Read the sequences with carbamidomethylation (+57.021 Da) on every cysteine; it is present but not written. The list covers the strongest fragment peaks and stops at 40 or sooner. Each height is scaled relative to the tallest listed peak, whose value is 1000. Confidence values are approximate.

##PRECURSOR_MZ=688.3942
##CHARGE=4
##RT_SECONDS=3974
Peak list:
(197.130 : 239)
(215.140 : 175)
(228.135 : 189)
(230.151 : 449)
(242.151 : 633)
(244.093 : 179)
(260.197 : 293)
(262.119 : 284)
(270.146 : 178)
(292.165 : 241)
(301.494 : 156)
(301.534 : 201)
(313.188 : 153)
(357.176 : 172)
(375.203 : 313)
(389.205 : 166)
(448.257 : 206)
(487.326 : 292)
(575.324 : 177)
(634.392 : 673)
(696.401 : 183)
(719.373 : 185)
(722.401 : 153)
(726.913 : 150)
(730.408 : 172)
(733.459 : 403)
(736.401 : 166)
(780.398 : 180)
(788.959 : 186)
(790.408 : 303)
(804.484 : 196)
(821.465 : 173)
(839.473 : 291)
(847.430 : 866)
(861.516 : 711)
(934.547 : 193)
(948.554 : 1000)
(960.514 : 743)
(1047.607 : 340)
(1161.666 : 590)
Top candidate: GLAAYKDQILTSVTKNVSGAVFNLIK [firm]
Mods: none
Elemental formula: C125H208N32O37
Matched intensity: 79%
Backbone bonds with an ion: 15 of 25
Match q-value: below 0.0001
Observed mass: 2749.548 Da
Order not fixed by the main ion series: G1-A3, Y5-D7, S12-K15, G19-A20, N23-L24, I25-K26
Peak labels: internal-LT-H2O 197.130 | internal-LT 215.140 | internal-NL 228.135 | internal-TK 230.151 | b3 242.151 | internal-DQ 244.093 | y2 260.197 | internal-FN 262.119 | internal-YK 292.165 | b4 313.188 | internal-DQI 357.176 | internal-FNL 375.203 | internal-TSVT 389.205 | y4 487.326 | y5 634.392 | b7 719.373 | b14-H2O²⁺ 722.401 | y6 733.459 | y15²⁺ 788.959 | y16²⁺ 839.473 | b8 847.430 | y8 861.516 | y9 948.554 | b9 960.514 | y10 1047.607 | y11 1161.666

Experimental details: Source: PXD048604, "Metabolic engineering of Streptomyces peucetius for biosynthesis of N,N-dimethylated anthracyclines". The sample analysed here came from Streptomyces peucetius subsp. caesius. Protease for the digest: trypsin. MS2 spectra: HCD, acquired on Q Exactive HF.